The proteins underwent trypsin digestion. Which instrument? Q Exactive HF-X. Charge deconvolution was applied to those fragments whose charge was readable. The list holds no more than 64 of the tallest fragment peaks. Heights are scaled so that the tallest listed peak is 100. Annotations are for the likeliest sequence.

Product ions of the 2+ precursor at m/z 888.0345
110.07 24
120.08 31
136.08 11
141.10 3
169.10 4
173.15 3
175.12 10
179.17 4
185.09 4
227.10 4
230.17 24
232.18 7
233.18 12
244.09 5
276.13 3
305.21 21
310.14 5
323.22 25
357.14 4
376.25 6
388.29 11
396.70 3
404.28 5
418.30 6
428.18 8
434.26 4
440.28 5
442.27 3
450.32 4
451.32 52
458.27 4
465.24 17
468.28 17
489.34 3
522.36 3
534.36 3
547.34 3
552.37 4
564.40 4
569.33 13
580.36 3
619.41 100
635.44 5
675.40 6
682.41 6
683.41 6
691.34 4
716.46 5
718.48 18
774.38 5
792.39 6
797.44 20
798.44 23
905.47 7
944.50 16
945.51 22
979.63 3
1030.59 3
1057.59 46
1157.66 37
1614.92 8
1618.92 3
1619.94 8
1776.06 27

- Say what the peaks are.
  y1 +K(tmtpro) 451.32; y2 +A 522.36; y3 +P 619.41; y4 +V 718.48; b1 +(tmtpro)-Y 468.28; b2 +T 569.33; b3 +L 682.41; b4 +D 797.44; b5 +F 944.50; b6 +L 1057.59; a1 440.28; int PA-CO 141.10; int PA 169.10; imm(F) 120.08; imm(Y) 136.08; tag ion 305.21

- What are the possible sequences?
  (tmtpro)-YTLDFLVPAK(tmtpro)
ID confidence: almost certain, 99%

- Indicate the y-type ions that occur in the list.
  y1, y2, y3 and y4.